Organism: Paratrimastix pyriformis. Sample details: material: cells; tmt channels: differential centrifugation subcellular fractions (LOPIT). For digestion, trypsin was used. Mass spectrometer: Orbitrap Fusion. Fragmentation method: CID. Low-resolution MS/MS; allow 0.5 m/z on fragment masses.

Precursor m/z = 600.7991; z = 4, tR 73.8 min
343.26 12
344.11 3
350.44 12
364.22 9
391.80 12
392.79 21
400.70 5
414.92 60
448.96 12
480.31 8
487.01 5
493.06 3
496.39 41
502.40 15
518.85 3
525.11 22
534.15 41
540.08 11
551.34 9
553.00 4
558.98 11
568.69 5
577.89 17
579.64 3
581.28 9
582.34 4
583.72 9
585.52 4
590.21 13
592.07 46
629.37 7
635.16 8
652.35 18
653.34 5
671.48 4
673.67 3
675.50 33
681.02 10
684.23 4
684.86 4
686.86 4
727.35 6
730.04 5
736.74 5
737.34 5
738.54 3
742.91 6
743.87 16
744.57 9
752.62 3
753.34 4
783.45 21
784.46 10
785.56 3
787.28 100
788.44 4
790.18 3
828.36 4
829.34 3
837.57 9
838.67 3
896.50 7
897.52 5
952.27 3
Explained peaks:
m/z 343.26: y3
m/z 480.31: y4
m/z 581.28: y5
m/z 652.35: y6
m/z 783.45: y7
m/z 896.50: y8
m/z 448.96: y8^2
m/z 787.28: y14^2
m/z 525.11: y14^3
m/z 837.57: y15^2
m/z 558.98: y15^3
m/z 590.21: b3
m/z 727.35: b4
m/z 364.22: b4^2
m/z 828.36: b5
m/z 414.92: b5^2
m/z 592.07: b8^2
m/z 502.40: b11^3
m/z 540.08: b12^3
m/z 743.87: b11-18^2
m/z 675.50: b10-18^2 or y18-18^3
m/z 582.34: y5+i
m/z 653.34: y6+i
m/z 784.46: y7+i
m/z 897.52: y8+i
Candidate sequences: {"[+229.1629]-EAC[+57.0215]HTPEELAHLMATHPAR": 0.99}
PTMs: a TMT 6/10/11-plex tag on the N-terminus and carbamidomethylation on C3; Chemical formula: C99[13C]4H163N30[15N]O31S2; Theoretical neutral mass: 2399.1677 Da; Precursor mass error: -0.2 ppm; Explained intensity: 61%; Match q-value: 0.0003; Protein: Bifunctional protein FolD (PAPYR_7243, A0ABQ8UHG2); Position in protein: 262-280; Species: Paratrimastix pyriformis; Neutral mass: 2399.167 Da